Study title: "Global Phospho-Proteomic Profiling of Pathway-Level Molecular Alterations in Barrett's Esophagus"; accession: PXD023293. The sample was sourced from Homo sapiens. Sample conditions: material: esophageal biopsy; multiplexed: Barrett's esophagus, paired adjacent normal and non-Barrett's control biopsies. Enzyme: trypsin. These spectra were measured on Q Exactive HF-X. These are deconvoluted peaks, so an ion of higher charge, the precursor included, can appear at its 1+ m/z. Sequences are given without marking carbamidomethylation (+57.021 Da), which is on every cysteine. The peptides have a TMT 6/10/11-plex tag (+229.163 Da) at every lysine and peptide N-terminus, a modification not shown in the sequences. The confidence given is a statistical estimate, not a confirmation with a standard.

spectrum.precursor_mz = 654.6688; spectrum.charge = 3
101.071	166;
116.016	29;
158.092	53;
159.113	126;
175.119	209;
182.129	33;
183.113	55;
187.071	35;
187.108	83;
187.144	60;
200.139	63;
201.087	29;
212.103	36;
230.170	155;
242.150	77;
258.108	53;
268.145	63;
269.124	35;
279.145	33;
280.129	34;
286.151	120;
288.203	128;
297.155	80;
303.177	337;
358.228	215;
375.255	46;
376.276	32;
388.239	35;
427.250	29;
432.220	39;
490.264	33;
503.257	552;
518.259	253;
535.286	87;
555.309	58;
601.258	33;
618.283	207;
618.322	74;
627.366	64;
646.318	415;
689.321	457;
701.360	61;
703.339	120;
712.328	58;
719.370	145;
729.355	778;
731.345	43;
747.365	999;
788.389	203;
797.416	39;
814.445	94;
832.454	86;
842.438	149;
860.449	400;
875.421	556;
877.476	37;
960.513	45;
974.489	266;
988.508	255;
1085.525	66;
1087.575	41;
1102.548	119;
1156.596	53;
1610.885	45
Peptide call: QCQTLQVSVADAEQR
Estimated probability: 99%
Not ruled out: nothing close
Elemental formula: C77[13C]4H137N24[15N]O29S; Calculated mass: 1960.9839 Da; Explained intensity: 84%; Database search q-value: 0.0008; Protein match: Keratin, type II cytoskeletal 4 (KRT4, P19013); Taxon: Homo sapiens; Precursor neutral mass: 1960.985 Da; Residues the ladder does not order: none
Fragment annotation: 101.071 imm. Q; 158.092 y1-NH3; 159.113 int VS-CO; 175.119 y1; 187.071 int AD; 187.108 int VS; 201.087 int AE; 230.170 tag ion; 242.150 int LQ; 258.108 int EQ; 286.151 y2-NH3; 303.177 y2; 358.228 b1; 432.220 y3; 490.264 a2; 503.257 y4; 518.259 b2; 601.258 y5-NH3; 618.283 y5; 618.322 a3; 646.318 b3; 689.321 y6; 719.370 a4; 729.355 b4-H2O; 747.365 b4; 788.389 y7; 832.454 a5; 842.438 b5-H2O; 860.449 b5; 875.421 y8; 960.513 a6; 974.489 y9; 988.508 b6; 1085.525 y10-NH3; 1087.575 b7; 1102.548 y10; 1156.596 b8-H2O